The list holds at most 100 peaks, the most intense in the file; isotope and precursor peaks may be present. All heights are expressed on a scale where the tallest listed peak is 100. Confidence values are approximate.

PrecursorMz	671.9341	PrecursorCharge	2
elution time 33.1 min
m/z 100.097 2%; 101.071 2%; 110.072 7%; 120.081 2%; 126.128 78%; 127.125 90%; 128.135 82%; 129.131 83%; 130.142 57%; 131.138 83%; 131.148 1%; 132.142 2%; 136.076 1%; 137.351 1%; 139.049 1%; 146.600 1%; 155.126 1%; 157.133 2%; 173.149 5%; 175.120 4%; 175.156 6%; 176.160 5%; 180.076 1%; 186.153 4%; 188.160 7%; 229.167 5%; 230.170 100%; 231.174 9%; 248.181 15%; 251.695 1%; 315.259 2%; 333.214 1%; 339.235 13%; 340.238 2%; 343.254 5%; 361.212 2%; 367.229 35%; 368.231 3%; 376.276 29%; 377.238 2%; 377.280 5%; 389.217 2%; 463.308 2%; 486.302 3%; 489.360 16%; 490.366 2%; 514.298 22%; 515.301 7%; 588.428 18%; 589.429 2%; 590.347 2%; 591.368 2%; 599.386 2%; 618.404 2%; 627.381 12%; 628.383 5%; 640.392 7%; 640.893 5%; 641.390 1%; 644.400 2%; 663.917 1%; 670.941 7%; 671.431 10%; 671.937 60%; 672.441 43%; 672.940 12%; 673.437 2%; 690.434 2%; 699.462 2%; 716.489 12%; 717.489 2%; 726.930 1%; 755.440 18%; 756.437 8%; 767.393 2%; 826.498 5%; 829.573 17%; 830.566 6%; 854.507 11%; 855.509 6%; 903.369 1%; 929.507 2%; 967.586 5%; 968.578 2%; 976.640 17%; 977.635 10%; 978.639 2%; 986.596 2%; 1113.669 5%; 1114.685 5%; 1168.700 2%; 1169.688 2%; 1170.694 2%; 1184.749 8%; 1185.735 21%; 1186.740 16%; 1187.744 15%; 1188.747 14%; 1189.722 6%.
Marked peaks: 376.276 y1 +K[TMT6plex] | 489.360 y2 +L | 588.428 y3 +V | 716.489 y4 +Q | 829.573 y5 +L | 976.640 y6 +F | 367.229 b1 +[TMT6plex]-H | 514.298 b2 +F | 627.381 b3 +L | 755.440 b4 +Q | 854.507 b5 +V | 967.586 b6 +L | 699.462 y4-NH3 | 339.235 a1 | 486.302 a2 | 599.386 a3 | 671.937 parent²⁺ | 389.217 internal FLQ | 101.071 Q immonium | 110.072 H immonium | 120.081 F immonium | 230.170 tag ion | 126.128 reporter | 127.125 reporter | 128.135 reporter | 129.131 reporter | 130.142 reporter | 131.138 reporter | 131.148 reporter | 132.142 reporter 13C | 231.174 tag ion 13C | 340.238 a1 13C | 368.231 b1 13C | 377.280 y1 13C | 490.366 y2 13C | 515.301 b2 13C | 589.429 y3 13C | 628.383 b3 13C | 672.441 parent²⁺ 13C | 672.940 parent²⁺ 13C2 | 673.437 parent²⁺ 13C3 | 717.489 y4 13C | 756.437 b4 13C | 855.509 b5 13C | 977.635 y6 13C | 978.639 y6 13C2
Ranking:
1. [TMT6plex]-HFLQVLK[TMT6plex]: confident
Mods: a TMT 6/10/11-plex tag on the N-terminus and a TMT 6/10/11-plex tag on K7
Formula: C59[13C]8H109N13[15N]2O13
Theoretical neutral mass: 1341.8538 Da
Precursor mass error: -0.1 ppm
Intensity explained: 81%
Cleavages seen: 6 of 6
From protein: Microtubule-associated protein 1S (MAP1S, Q66K74)
Residues: 139-145
Organism: Homo sapiens
Neutral mass: 1341.854 Da
Cleavage: one end was not made by the enzyme

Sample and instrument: Sample organism: Homo sapiens. Cleaved with trypsin. The instrument in this experiment was Q Exactive; ions were fragmented by HCD.